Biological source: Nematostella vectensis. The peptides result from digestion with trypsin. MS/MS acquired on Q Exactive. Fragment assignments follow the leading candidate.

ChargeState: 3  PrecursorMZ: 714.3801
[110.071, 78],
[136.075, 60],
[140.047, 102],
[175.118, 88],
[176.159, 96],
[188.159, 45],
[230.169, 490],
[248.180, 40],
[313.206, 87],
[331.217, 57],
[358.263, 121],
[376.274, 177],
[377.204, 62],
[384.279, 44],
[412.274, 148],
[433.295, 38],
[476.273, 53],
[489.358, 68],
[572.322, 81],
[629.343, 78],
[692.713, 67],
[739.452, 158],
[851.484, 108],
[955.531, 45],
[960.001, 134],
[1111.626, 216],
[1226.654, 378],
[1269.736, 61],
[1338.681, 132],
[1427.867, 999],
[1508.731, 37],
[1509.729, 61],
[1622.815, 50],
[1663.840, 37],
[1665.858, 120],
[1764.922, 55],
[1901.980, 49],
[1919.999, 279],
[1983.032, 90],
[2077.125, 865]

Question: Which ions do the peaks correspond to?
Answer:
376.274: y1+
489.358: y2+
739.452: y4+
955.531: y6+
1111.626: y7+
1226.654: y8+
1665.858: y12+
1764.922: y13+
377.204: b1+
476.273: b2+
358.263: y1-H2O+
412.274: b2-CH4SO+
851.484: b6-CH4SO+
1338.681: b10-CH4SO+
136.075: imm Y
230.169: tag ion

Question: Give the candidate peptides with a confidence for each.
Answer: [TMT6plex]-M[Oxidation]VPLNDDRTDSYLK[TMT6plex], 99%

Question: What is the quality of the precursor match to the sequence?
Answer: Calculation gives m/z 714.3819, hence an error of -2.6 ppm.

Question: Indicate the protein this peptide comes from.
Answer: Piwi1 (A0A286RTH9), residues 539 to 552 (other genes whose proteins hold it: 1).